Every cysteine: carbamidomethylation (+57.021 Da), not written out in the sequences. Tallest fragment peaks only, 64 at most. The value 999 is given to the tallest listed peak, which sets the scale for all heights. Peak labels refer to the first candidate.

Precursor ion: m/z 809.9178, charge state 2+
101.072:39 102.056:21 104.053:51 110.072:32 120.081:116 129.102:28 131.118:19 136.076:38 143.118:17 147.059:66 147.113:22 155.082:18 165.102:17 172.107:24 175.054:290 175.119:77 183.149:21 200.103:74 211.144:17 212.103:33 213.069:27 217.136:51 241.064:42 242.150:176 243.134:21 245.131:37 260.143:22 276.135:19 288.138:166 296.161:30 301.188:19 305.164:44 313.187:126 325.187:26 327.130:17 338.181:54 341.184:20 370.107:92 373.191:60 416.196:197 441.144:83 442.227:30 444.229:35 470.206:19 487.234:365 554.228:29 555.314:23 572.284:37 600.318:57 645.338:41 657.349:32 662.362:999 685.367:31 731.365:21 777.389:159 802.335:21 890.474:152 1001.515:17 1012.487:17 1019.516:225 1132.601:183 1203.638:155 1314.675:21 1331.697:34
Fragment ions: y1 +R (175.119) | y2 +Y (338.181) | y5 +PNL (662.362) | y6 +D (777.389) | y7 +L (890.474) | y8 +E (1019.516) | y9 +L (1132.601) | y10 +A (1203.638) | y11 +Q (1331.697) | b1 +[Carbamyl]-M (175.054) | b2 +I (288.138) | b3 +Q (416.196) | b4 +A (487.234) | b5 +L (600.318) | y5-NH3 (645.338) | y8-H2O (1001.515) | y11-NH3 (1314.675) | y11-H2O²⁺ (657.349) | b4-NH3 (470.206) | a1 (147.059) | a2 (260.143) | int. QA-CO (172.107) | int. QA (200.103) | int. PN (212.103) | int. IQ (242.150) | int. LE (243.134) | int. IQA (313.187) | int. PNL (325.187) | int. DPN (327.130) | int. QALE (442.227) | imm(Q) (101.072) | imm(E) (102.056) | imm(M) (104.053) | imm(Y) (136.076)
Peptide candidates:
- [Carbamyl]-MIQALELDPNLYR (prob. 0.99)
Modifications: carbamylation on the N-terminus | Formula: C71H115N19O22S | Monoisotopic mass: 1617.8185 Da | Precursor error: +1.6 ppm | Bond coverage: 10 of 12 | Precursor neutral mass: 1617.821 Da

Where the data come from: Sample: Homo sapiens. Sample details: material: cell line; strain: SNU119. Digest: trypsin. The fragments were produced by HCD.